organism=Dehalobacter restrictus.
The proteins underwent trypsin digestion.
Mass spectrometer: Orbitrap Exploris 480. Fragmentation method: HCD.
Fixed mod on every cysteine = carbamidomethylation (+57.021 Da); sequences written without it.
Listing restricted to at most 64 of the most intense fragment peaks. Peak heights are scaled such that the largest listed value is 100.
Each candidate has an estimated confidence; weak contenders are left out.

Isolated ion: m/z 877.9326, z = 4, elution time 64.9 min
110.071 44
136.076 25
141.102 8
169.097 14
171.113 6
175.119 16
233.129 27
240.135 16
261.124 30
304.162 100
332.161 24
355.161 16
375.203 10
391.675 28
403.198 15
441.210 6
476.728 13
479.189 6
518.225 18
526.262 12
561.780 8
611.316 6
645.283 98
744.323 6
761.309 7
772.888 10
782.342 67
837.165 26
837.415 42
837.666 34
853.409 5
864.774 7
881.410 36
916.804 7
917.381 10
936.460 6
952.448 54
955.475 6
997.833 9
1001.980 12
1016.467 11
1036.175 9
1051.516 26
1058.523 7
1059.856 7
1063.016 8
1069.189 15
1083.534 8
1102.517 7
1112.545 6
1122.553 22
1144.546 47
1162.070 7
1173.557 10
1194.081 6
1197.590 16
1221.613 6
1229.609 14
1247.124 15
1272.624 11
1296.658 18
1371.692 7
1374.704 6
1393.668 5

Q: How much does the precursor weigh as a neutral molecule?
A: 3507.701 Da, i.e. (m/z − 1.00728) × 4.

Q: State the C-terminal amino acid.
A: Arginine [R].

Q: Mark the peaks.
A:
175.119 → y1 +R
304.162 → y2 +E
645.283 → y5 +PED
782.342 → y6 +H
391.675 → y6++
881.410 → y7 +V
441.210 → y7++
952.448 → y8 +A
476.728 → y8++
1051.516 → y9 +V
526.262 → y9++
1122.553 → y10 +A
561.780 → y10++
1221.613 → y11 +V
611.316 → y11++
1393.668 → y13 +GD
1162.070 → y21++
1197.590 → y22++ +A
1247.124 → y23++ +V
1296.658 → y24++ +V
864.774 → y24+++
1374.704 → y26++ +GV
916.804 → y26+++
997.833 → y29+++ +GGE
1036.175 → y30+++ +D
1059.856 → y31+++ +A
1083.534 → y32+++ +A
837.165 → y33++++ +P
261.124 → b2 +YP
332.161 → b3 +A
403.198 → b4 +A
518.225 → b5 +D
761.309 → b8 +GGE
1016.467 → b11 +GVV
772.888 → b16++
936.460 → b19++ +PET
1001.980 → b20++ +M
1058.523 → b21++ +L
1144.546 → b23++ +GD
1194.081 → b24++ +V
1229.609 → b25++ +A
955.475 → b29+++
1069.189 → b32+++ +PED
233.129 → a2
375.203 → a4
141.102 → internal PA-CO
169.097 → internal PA
171.113 → internal VA
240.135 → internal PAA
355.161 → internal PAAD
479.189 → internal HPED
110.071 → Imm-H
136.076 → Imm-Y
837.415 → y33++++ 13C
837.666 → y33++++ 13C2

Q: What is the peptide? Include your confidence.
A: YPAADGGEGVVVATTRPETMLGDVAVAVHPEDER
Certainty: fairly confident
Alternative assignments: -